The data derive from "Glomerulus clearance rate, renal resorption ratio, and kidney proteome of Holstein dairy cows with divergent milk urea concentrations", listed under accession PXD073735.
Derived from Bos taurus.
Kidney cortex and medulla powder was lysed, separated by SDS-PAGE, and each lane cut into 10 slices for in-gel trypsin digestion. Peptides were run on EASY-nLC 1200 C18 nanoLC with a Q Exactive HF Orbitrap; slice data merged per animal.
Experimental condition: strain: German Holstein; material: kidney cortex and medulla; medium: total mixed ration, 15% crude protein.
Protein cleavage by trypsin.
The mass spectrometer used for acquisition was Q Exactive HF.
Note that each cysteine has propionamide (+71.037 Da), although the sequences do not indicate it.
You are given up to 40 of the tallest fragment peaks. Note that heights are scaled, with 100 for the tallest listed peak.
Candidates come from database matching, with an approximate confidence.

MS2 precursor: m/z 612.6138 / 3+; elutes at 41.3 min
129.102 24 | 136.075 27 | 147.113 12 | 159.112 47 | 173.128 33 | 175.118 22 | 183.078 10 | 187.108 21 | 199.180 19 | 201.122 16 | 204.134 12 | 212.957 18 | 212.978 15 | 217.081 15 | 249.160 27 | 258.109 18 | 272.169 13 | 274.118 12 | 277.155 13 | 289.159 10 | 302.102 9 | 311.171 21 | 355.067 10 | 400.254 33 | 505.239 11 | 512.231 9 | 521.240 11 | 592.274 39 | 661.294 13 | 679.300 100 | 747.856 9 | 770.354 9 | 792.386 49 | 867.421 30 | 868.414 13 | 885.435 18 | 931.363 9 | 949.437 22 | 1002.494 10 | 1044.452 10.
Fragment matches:
175.118	y1 +R
289.159	y2 +N
505.239	y4 +SE
592.274	y5 +S
679.300	y6 +S
792.386	y7 +I
187.108	b2 +SV
931.363	b9
1044.452	b10 +L
661.294	y6-H2O
159.112	a2
173.128	int. IS-CO
201.122	int. IS
217.081	int. SE
258.109	int. EQ
Plausible peptides:
* SVDGEGEEQLISSSENR (confident)
Calculated monoisotopic mass: 1834.8181 Da; Bonds covered: 8 of 16; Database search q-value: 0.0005; From protein: non-specific serine/threonine protein kinase (SLK, G3X696); Species: Bos taurus; Precursor neutral mass: 1834.820 Da